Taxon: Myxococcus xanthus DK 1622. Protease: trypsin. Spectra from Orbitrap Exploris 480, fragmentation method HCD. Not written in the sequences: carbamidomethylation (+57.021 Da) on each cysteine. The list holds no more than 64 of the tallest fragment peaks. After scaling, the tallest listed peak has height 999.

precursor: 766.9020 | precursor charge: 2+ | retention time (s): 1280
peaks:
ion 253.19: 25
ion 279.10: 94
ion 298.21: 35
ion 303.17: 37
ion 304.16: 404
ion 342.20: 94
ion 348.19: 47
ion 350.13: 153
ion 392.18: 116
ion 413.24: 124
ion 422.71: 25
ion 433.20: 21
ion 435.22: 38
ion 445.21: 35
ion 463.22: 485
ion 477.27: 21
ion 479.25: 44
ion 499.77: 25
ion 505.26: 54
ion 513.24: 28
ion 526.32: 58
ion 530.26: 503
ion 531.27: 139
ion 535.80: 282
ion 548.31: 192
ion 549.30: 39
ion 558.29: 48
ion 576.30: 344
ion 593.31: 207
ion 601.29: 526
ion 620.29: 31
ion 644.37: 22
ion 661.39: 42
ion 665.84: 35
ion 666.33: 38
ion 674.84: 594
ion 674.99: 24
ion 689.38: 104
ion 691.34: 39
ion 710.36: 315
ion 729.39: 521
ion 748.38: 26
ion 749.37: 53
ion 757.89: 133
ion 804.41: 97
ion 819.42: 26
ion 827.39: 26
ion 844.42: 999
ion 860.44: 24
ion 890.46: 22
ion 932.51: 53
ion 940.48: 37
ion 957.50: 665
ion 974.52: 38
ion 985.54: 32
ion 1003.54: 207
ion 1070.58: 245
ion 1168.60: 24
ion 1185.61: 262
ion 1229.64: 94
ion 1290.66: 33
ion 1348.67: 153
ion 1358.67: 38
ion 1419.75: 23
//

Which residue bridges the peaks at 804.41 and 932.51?
With a residue mass of 128.09, lysine (K) matches the gap of 128.10.

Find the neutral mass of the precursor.
Taking the proton mass 1.00728 off the m/z and then multiplying by 2 gives 1531.789 Da.

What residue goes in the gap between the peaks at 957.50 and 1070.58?
They sit 113.08 apart, and that matches leucine or isoleucine (L/I) (residue mass 113.08).

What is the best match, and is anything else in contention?
LAYDLIDKAPEER [confident, 99%]

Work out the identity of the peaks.
279.10 int YD | 304.16 y2 | 342.20 int DLI | 348.19 b3 | 350.13 int AYD | 392.18 int YDL | 422.71 y7^2 | 433.20 y3 | 435.22 a4 | 445.21 b4-H2O | 463.22 b4 | 479.25 y8^2 | 505.26 int YDLI | 530.26 y4 | 535.80 y9^2 | 548.31 a5 | 558.29 b5-H2O | 576.30 b5 | 593.31 y10^2 | 601.29 y5 | 665.84 y11-H2O^2 | 666.33 y11-NH3^2 | 674.84 y11^2 | 689.38 b6 | 710.36 y12^2 | 729.39 y6 | 757.89 parent-H2O^2 | 804.41 b7 | 827.39 y7-NH3 | 844.42 y7 | 932.51 b8 | 940.48 y8-NH3 | 957.50 y8 | 985.54 b9-H2O | 1003.54 b9 | 1070.58 y9 | 1185.61 y10 | 1229.64 b11 | 1348.67 y11 | 1358.67 b12

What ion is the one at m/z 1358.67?
The signal at m/z 1358.67 corresponds to b12, namely the first 12 residues (LAYDLIDKAPEE), charge 1+.

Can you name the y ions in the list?
y2, y3, y4, y5, y6, y7, y8, y9, y10, y11 and y12.

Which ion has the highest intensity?
Identity of m/z 844.42: y7 - the last 7 residues (DKAPEER), charge 1+.